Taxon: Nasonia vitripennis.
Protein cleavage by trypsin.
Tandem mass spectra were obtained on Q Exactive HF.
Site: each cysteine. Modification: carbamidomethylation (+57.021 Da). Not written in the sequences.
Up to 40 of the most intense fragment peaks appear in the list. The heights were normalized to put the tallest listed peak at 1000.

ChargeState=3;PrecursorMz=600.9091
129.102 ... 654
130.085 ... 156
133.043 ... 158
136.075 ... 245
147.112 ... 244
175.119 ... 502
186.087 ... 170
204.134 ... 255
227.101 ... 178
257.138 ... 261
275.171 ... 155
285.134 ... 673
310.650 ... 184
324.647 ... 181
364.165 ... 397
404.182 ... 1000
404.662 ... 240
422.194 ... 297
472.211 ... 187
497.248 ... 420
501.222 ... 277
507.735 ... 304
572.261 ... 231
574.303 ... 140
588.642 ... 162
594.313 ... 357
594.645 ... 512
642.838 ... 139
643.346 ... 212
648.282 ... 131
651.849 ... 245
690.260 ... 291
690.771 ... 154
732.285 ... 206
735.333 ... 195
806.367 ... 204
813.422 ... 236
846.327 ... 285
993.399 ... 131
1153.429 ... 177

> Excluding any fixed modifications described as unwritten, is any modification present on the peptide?
No modifications to list.

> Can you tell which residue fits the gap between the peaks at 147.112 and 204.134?
It works out to 57.022, which fits glycine (G) (residue mass 57.021).

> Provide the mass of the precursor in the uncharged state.
1799.705 Da. Working: subtract the proton mass 1.00728 from the m/z, then multiply by 3.

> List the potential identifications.
HFHPECFNCAHCGK (prob. 99%)

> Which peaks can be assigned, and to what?
404.182: b3-H2O; 285.134: b2; 129.102: y1-H2O; 364.165: y3; 422.194: b3; 690.260: y11++; 846.327: y7; 501.222: y4; 257.138: a2; 204.134: y2; 147.112: y1; 404.662: b6++; 572.261: y5; 732.285: y6; 324.647: b5++; 227.101: internal PE; 1153.429: y9; 133.043: C(cam) immonium; 130.085: y1-NH3; 648.282: b5; 993.399: y8